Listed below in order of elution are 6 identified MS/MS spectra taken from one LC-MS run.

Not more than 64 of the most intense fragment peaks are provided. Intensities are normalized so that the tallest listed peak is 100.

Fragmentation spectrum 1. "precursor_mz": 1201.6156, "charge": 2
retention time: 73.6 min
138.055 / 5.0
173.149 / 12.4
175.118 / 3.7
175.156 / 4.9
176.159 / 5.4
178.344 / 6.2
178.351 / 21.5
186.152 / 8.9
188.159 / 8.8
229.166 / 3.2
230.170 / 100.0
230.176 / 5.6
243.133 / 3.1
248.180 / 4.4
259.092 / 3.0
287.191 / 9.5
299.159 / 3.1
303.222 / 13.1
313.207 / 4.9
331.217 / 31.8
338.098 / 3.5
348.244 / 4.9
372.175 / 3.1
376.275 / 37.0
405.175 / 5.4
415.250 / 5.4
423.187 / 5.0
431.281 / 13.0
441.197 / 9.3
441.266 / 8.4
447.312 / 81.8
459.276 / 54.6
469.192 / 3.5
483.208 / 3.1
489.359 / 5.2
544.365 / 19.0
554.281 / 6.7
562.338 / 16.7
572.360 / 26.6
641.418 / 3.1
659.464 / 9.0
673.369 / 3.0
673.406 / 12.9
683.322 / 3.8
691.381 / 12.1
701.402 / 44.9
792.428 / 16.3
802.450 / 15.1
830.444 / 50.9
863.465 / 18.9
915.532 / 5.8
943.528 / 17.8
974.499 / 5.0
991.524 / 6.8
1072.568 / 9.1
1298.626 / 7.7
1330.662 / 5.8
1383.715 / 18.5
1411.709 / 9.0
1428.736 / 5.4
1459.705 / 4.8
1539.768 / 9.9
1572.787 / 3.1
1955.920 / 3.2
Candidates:
1) [TMT6plex]-TQLEELED[Dehydrated]ELQATEDAK[TMT6plex] (0.85)
2) [TMT6plex]-TQLEELEDE[Dehydrated]LQATEDAK[TMT6plex] (0.05)
Modifications: a TMT 6/10/11-plex tag on the N-terminus, dehydration on D8 and a TMT 6/10/11-plex tag on K17
Calculated monoisotopic mass: 2401.2266 Da
Mass error: -4.1 ppm
Bonds covered: 15 of 16
Measured neutral mass: 2401.217 Da
Marked peaks for the first candidate:
m/z 230.17: intact tag
m/z 243.13: LE internal
m/z 259.09: EE internal
m/z 303.22: a1+
m/z 331.22: b1+
m/z 372.18: LEE internal
m/z 376.28: y1+
m/z 431.28: a2+
m/z 441.27: b2-H2O+
m/z 447.31: y2+
m/z 459.28: b2+
m/z 469.19: ELED[Dehydrated] internal
m/z 544.37: a3+
m/z 562.34: y3+
m/z 572.36: b3+
m/z 673.37: y4-H2O+
m/z 673.41: a4+
m/z 691.38: y4+
m/z 701.40: b4+
m/z 792.43: y5+
m/z 802.45: a5+
m/z 830.44: b5+
m/z 863.47: y6+
m/z 915.53: a6+
m/z 943.53: b6+
m/z 974.50: y7-NH3+
m/z 991.52: y7+
m/z 1072.57: b7+
m/z 1298.63: b9+
m/z 1330.66: y10+
m/z 1383.72: a10+
m/z 1411.71: b10+
m/z 1459.71: y11+
m/z 1539.77: b11+
m/z 1572.79: y12+
m/z 1955.92: b15+

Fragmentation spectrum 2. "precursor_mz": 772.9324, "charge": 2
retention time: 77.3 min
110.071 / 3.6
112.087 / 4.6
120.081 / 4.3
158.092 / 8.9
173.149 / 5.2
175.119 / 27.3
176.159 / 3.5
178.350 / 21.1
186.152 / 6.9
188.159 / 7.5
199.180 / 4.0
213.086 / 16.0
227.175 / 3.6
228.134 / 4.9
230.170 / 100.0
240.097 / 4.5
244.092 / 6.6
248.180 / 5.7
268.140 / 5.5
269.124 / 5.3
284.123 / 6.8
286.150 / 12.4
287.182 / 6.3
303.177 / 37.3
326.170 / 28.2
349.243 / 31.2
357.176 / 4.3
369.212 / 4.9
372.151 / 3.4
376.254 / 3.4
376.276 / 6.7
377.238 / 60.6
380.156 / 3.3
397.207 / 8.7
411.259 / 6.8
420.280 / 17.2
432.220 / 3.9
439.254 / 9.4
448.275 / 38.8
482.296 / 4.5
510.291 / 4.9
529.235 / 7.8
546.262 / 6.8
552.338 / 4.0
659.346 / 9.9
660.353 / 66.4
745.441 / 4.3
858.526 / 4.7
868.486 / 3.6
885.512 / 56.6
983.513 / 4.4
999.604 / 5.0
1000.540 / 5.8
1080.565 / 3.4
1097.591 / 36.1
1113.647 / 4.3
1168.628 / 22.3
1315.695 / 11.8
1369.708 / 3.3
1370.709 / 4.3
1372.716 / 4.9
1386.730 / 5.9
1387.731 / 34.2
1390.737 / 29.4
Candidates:
1) [TMT6plex]-FAPDLILNEQR (0.90)
2) [TMT6plex]-FAPDLIINEQR (0.05)
Modifications: a TMT 6/10/11-plex tag on the N-terminus
Calculated monoisotopic mass: 1543.8561 Da
Mass error: -3.8 ppm
Bonds covered: 9 of 10
Measured neutral mass: 1543.850 Da
Marked peaks for the first candidate:
m/z 112.09: R-NH3 immonium
m/z 120.08: F immonium
m/z 158.09: y1-NH3+
m/z 175.12: y1+
m/z 199.18: LI-CO internal
m/z 213.09: PD internal
m/z 227.18: LI internal
m/z 228.13: LN internal
m/z 230.17: intact tag
m/z 244.09: NE internal
m/z 284.12: APD internal
m/z 286.15: y2-NH3+
m/z 303.18: y2+
m/z 326.17: PDL internal
m/z 349.24: a1+
m/z 357.18: LNE internal
m/z 372.15: NEQ internal
m/z 377.24: b1+
m/z 397.21: APDL internal
m/z 420.28: a2+
m/z 432.22: y3+
m/z 439.25: PDLI internal
m/z 448.28: b2+
m/z 529.24: y4-NH3+
m/z 546.26: y4+
m/z 552.34: PDLIL internal
m/z 659.35: y5+
m/z 660.35: b4+
m/z 868.49: y7-NH3+
m/z 885.51: y7+
m/z 983.51: y8-NH3+
m/z 999.60: b7+
m/z 1000.54: y8+
m/z 1080.57: y9-NH3+
m/z 1097.59: y9+
m/z 1113.65: b8+
m/z 1168.63: y10+

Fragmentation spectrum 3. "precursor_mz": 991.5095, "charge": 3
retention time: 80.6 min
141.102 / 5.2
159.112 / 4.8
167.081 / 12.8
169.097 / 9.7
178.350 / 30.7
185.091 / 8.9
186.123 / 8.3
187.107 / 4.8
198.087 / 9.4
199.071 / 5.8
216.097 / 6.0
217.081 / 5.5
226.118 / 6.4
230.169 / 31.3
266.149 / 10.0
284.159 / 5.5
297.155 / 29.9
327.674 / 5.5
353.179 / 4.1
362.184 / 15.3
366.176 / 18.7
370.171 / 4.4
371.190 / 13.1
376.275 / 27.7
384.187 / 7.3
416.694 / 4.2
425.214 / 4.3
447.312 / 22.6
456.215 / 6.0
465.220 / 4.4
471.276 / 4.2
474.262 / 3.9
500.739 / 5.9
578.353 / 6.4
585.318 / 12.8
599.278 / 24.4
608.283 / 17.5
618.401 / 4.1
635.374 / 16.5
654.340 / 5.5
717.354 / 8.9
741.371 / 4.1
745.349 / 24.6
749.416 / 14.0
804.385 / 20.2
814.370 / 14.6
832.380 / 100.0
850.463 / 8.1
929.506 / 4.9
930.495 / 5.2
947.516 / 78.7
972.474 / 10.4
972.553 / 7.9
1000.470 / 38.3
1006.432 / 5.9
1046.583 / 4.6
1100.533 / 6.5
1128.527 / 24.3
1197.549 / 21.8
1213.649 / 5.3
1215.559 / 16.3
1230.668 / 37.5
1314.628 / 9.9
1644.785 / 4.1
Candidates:
1) [TMT6plex]-PGSNC[Carbamidomethyl]SPAQSVLSEVPSVPTNGMAK[TMT6plex] (0.99)
Modifications: a TMT 6/10/11-plex tag on the N-terminus, carbamidomethylation on C5 and a TMT 6/10/11-plex tag on K25
Calculated monoisotopic mass: 2971.5149 Da
Mass error: -2.8 ppm
Bonds covered: 17 of 24
Source protein: Ubiquitin-like modifier-activating enzyme 1 (UBA1, P22314)
Measured neutral mass: 2971.507 Da
Marked peaks:
m/z 141.10: PA-CO internal
m/z 159.11: SV-CO internal
m/z 167.08: SP-H2O internal
m/z 169.10: PA internal
m/z 185.09: SP internal
m/z 187.11: SV internal
m/z 198.09: QS-H2O internal
m/z 199.07: SE-H2O internal
m/z 216.10: QS internal
m/z 217.08: SE internal
m/z 230.17: intact tag
m/z 266.15: VPS-H2O internal
m/z 284.16: VPS internal
m/z 297.16: PAQ internal
m/z 370.17: PTNG internal
m/z 376.28: y1+
m/z 384.19: SPAQ internal
m/z 447.31: y2+
m/z 471.28: b3+
m/z 474.26: y7++
m/z 578.35: y3+
m/z 585.32: b4+
m/z 635.37: y4+
m/z 717.35: a5+
m/z 745.35: b5+
m/z 749.42: y5+
m/z 804.39: a6+
m/z 814.37: b6-H2O+
m/z 832.38: b6+
m/z 850.46: y6+
m/z 929.51: y7-H2O+
m/z 930.50: y7-NH3+
m/z 947.52: y7+
m/z 972.47: a8+
m/z 1000.47: b8+
m/z 1046.58: y8+
m/z 1100.53: a9+
m/z 1128.53: b9+
m/z 1197.55: b10-H2O+
m/z 1213.65: y10-NH3+
m/z 1215.56: b10+
m/z 1230.67: y10+
m/z 1314.63: b11+

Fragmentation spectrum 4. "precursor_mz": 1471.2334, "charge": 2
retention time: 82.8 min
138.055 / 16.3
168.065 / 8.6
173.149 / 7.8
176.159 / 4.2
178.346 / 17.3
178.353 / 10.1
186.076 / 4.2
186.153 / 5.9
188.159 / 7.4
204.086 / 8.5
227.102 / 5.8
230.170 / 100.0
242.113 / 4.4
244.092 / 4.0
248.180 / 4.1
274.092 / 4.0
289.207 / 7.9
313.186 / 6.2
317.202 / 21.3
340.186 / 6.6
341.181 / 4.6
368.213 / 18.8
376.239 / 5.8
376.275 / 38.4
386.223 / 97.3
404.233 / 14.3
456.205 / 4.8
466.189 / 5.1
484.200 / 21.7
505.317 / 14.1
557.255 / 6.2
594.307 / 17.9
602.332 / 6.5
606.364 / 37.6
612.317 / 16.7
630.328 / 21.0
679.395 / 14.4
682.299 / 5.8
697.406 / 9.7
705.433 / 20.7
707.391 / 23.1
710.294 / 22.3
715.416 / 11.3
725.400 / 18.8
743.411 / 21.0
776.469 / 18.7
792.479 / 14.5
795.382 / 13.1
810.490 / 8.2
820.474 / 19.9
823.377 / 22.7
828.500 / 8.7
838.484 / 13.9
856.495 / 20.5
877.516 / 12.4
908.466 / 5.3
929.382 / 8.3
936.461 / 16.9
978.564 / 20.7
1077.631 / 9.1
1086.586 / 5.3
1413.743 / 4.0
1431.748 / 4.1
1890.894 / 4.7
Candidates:
1) [TMT6plex]-SS[Phospho]PELLPSGVTDENEVTTAVTEK[TMT6plex] (0.98)
Modifications: a TMT 6/10/11-plex tag on the N-terminus, phosphorylation on S2 and a TMT 6/10/11-plex tag on K23
Calculated monoisotopic mass: 2940.4622 Da
Mass error: -3.4 ppm
Bonds covered: 13 of 22
Source protein: Epidermal growth factor receptor substrate 15 (EPS15, P42566)
Measured neutral mass: 2940.452 Da
Marked peaks:
m/z 227.10: PE internal
m/z 230.17: intact tag
m/z 242.11: PSG internal
m/z 244.09: EN internal
m/z 289.21: a1+
m/z 317.20: b1+
m/z 340.19: PEL internal
m/z 341.18: PSGV internal
m/z 376.28: y1+
m/z 386.22: b2-H3PO4+
m/z 456.21: a2+
m/z 466.19: b2-H2O+
m/z 484.20: b2+
m/z 505.32: y2+
m/z 557.26: PSGVTD internal
m/z 606.36: y3+
m/z 612.32: b4-H3PO4+
m/z 682.30: a4+
m/z 705.43: y4+
m/z 710.29: b4+
m/z 725.40: b5-H3PO4+
m/z 776.47: y5+
m/z 795.38: a5+
m/z 823.38: b5+
m/z 838.48: b6-H3PO4+
m/z 877.52: y6+
m/z 908.47: a6+
m/z 936.46: b6+
m/z 978.56: y7+
m/z 1077.63: y8+
m/z 1431.75: y11-H2O+

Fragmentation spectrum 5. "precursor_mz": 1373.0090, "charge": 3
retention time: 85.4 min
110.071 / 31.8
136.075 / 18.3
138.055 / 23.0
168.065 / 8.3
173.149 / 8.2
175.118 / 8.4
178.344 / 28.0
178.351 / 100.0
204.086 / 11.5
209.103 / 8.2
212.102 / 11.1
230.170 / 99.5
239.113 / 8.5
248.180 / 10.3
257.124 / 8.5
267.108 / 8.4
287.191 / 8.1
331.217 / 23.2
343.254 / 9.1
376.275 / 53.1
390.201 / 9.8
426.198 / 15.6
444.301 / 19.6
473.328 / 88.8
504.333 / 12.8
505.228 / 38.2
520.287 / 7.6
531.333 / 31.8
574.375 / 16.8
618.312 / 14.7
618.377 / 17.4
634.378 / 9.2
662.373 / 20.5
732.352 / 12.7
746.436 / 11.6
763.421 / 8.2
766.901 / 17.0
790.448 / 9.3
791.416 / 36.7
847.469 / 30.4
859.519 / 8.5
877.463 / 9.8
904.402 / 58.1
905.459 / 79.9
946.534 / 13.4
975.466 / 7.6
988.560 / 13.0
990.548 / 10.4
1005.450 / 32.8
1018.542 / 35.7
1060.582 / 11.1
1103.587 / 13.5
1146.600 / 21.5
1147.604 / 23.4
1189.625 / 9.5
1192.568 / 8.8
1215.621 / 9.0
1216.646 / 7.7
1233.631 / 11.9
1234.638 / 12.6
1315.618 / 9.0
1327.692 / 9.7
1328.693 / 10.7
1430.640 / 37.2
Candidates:
1) [TMT6plex]-TLSMENIQSLNAAYATSGPMYLSDHENVGSETPK[TMT6plex] isolated at M+3 (0.85)
2) [TMT6plex]-TLSMENIQSLN[Deamidated]AAYATSGPMYLSDHENVGSETPK[TMT6plex] isolated at M+2 (0.15)
Modifications: a TMT 6/10/11-plex tag on the N-terminus and a TMT 6/10/11-plex tag on K34
Calculated monoisotopic mass: 4113.0077 Da
Bonds covered: 17 of 33
Source protein: ELKS/Rab6-interacting/CAST family member 1 (ERC1, Q8IUD2)
Measured neutral mass: 4116.005 Da (M+3 peak)
Marked peaks for the first candidate:
m/z 110.07: H immonium
m/z 136.08: Y immonium
m/z 230.17: intact tag
m/z 239.11: HE-CO internal
m/z 257.12: NAA internal
m/z 267.11: HE internal
m/z 331.22: b1+
m/z 376.28: y1+
m/z 444.30: b2+
m/z 473.33: y2+
m/z 531.33: b3+
m/z 574.38: y3+
m/z 634.38: a4+
m/z 662.37: b4+
m/z 763.42: a5+
m/z 790.45: y5+
m/z 791.42: b5+
m/z 847.47: y6+
m/z 877.46: a6+
m/z 905.46: b6+
m/z 946.53: y7+
m/z 990.55: a7+
m/z 1018.54: b7+
m/z 1060.58: y8+
m/z 1146.60: b8+
m/z 1147.60: b8+ isotope
m/z 1189.63: y9+
m/z 1215.62: b9-H2O+
m/z 1233.63: b9+
m/z 1234.64: b9+ isotope

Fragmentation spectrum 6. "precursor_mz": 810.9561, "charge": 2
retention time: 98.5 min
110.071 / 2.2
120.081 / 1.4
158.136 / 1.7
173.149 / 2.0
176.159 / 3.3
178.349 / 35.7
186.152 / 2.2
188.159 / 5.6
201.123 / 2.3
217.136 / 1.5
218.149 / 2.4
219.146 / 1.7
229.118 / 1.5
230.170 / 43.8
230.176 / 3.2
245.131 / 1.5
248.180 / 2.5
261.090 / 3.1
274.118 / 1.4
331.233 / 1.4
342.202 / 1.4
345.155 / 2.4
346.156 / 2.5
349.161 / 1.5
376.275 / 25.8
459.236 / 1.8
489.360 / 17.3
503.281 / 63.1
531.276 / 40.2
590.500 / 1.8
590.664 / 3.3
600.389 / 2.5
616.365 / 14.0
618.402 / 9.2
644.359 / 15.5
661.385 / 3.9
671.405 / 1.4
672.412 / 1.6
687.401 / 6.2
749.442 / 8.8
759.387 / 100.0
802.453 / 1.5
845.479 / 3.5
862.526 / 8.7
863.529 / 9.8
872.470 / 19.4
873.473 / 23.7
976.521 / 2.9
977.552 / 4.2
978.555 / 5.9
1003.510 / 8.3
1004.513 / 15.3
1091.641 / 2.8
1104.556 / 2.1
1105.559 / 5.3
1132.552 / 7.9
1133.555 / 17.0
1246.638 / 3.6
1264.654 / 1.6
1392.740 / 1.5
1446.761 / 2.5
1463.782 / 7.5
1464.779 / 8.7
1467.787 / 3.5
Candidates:
1) [TMT6plex]-D[Dehydrated]GFIDLMELK[TMT6plex] (0.85)
2) anything else (0.15)
Modifications: a TMT 6/10/11-plex tag on the N-terminus, dehydration on D1 and a TMT 6/10/11-plex tag on K10
Calculated monoisotopic mass: 1619.8999 Da
Mass error: -1.4 ppm
Bonds covered: 7 of 9
Measured neutral mass: 1619.898 Da
Marked peaks:
m/z 120.08: F immonium
m/z 201.12: ID-CO internal
m/z 217.14: LM-CO internal
m/z 229.12: ID internal
m/z 230.17: intact tag
m/z 245.13: LM internal
m/z 261.09: ME internal
m/z 342.20: IDL internal
m/z 376.28: y1+
m/z 489.36: y2+
m/z 503.28: a3+
m/z 531.28: b3+
m/z 600.39: y3-H2O+
m/z 616.37: a4+
m/z 618.40: y3+
m/z 644.36: b4+
m/z 749.44: y4+
m/z 759.39: b5+
m/z 862.53: y5+
m/z 872.47: b6+
m/z 977.55: y6+
m/z 1003.51: b7+
m/z 1104.56: a8+
m/z 1132.55: b8+

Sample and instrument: Species listed for the study: Homo sapiens and Mus musculus. The study profiles proteome, phosphoproteome and enriched kinome of estrogen receptor-positive breast cancer patient-derived xenograft tumors, including ESR1 fusion-driven models, to find kinase reprogramming that could be targeted. Tumors were compared in multiplexed TMT experiments with deep fractionation and by targeted kinobead assays. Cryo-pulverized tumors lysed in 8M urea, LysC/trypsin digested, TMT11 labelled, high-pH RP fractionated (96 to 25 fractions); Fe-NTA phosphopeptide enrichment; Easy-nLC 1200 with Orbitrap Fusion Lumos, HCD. Sample details: material: patient-derived xenograft tumor; clinical group: ER-positive breast cancer; fraction: 05. Digestion was done with trypsin. Note that fragmentation was by HCD.